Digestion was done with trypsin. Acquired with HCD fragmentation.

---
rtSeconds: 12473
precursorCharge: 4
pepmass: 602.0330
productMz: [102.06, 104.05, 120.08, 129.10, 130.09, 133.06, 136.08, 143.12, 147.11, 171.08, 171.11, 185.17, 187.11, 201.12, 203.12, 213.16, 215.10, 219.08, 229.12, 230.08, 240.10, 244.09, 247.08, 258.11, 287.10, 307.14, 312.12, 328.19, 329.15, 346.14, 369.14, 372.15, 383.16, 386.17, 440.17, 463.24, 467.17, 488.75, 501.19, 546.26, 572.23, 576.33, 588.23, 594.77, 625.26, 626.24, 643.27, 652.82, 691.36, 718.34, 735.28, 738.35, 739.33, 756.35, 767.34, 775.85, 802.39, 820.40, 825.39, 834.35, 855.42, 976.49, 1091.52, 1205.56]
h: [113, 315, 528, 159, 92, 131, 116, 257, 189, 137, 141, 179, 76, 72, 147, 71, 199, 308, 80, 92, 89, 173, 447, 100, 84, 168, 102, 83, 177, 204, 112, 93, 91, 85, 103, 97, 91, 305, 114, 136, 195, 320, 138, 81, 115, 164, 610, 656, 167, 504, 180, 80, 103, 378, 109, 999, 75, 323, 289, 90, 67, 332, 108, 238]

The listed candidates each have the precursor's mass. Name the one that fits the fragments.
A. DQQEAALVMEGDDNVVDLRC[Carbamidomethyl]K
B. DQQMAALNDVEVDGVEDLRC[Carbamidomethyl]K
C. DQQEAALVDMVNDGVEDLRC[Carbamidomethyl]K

The answer is C. Tally of matched b and y ions: 14 for A, 12 for B and 22 for C.

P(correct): 99%
Peak labels:
| m/z | ion |
|---|---|
| 102.06 | imm E |
| 104.05 | imm M |
| 129.10 | y1-H2O |
| 130.09 | y1-NH3 |
| 147.11 | y1 |
| 185.17 | int LV-CO |
| 187.11 | int VD-CO |
| 201.12 | int VE-CO |
| 213.16 | int LV |
| 215.10 | int VD |
| 219.08 | int DM-CO |
| 229.12 | int VE |
| 230.08 | int ND |
| 240.10 | int QE-H2O |
| 244.09 | b2 |
| 247.08 | int DM |
| 258.11 | int QE |
| 287.10 | int NDG |
| 307.14 | y2 |
| 328.19 | int LVD |
| 329.15 | int QEA |
| 346.14 | int VDM |
| 372.15 | b3 |
| 386.17 | int QQE |
| 463.24 | y3 |
| 488.75 | y8^2 |
| 501.19 | b4 |
| 546.26 | y9^2 |
| 572.23 | b5 |
| 576.33 | y4 |
| 594.77 | y10-NH3^2 |
| 625.26 | b6-H2O |
| 626.24 | b6-NH3 |
| 643.27 | b6 |
| 652.82 | y11^2 |
| 691.36 | y5 |
| 718.34 | y12^2 |
| 739.33 | b7-NH3 |
| 756.35 | b7 |
| 767.34 | y13-NH3^2 |
| 775.85 | y13^2 |
| 802.39 | y6-H2O |
| 820.40 | y6 |
| 825.39 | y14^2 |
| 855.42 | b8 |
| 976.49 | y8 |
| 1091.52 | y9 |
| 1205.56 | y10 |